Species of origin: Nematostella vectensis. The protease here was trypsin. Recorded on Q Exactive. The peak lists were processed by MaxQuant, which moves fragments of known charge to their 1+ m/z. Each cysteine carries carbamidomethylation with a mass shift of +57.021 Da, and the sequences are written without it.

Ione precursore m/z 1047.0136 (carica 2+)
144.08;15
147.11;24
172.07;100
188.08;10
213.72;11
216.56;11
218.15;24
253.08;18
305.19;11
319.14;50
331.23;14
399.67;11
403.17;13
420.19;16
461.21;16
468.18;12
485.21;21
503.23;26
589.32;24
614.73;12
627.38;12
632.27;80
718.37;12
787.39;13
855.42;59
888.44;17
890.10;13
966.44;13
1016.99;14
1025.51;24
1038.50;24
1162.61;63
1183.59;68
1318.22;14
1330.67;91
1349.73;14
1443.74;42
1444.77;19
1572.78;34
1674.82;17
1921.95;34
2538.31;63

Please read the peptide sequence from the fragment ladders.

The precursor ion (m/z 1047.0136, charge 2+) has a neutral mass of 2092.013 Da.

Start at 19.018 (water plus a proton) and follow the y series from the C-terminus:
y1 147.11: +128.09 = K
y2 218.15: +71.04 = A
y3 331.23: +113.08 = L/I
y5 589.32: +258.09 = tentatively E + E
y6 718.37: +129.05 = E
y7 855.42: +137.05 = H
y ion 1183.59: +328.17 = residues left unassigned
y ion 1330.67: +147.08 = F
y ion 1443.74: +113.07 = L/I
y ion 1572.78: +129.04 = E
y ion 1921.95: +349.17 = residues left unassigned
Gap from the last y ion to MH+: 171.07 = a gap that could be G + N

Reading from the N-terminal end, the b series starts at a proton (1.007):
b ion 172.07: +171.06 = a gap that could be G + N
b ion 319.14: +147.07 = F
b ion 420.19: +101.05 = T

Across the two ladders, b 420.19 to the complement of y 1572.78: 101.06 = T

So far the sequence reads <gap 171.06>FTTELF<gap 328.17>HE<gap 258.09>LAK, with masses in place of the unread parts. L is written for L/I.

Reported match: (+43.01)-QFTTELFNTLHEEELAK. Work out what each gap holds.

Gap 171.06 -> (+43.01)-Q (171.064)
Gap 328.17 -> NTL (328.175)
Gap 258.09 -> EE (258.085)
Its calculated mass is 2092.011 Da, and the precursor gives 2092.013.

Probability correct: 0.90
Fragment assignments:
* 144.08 = a1
* 147.11 = y1
* 172.07 = b1
* 218.15 = y2
* 319.14 = b2
* 331.23 = y3
* 403.17 = b3-NH3
* 420.19 = b3
* 503.23 = b4-H2O
* 589.32 = y5
* 632.27 = b5-H2O
* 718.37 = y6
* 855.42 = y7
* 1038.50 = precursor-NH3(2+)
* 1183.59 = y10
* 1330.67 = y11
* 1443.74 = y12
* 1572.78 = y13
* 1921.95 = y16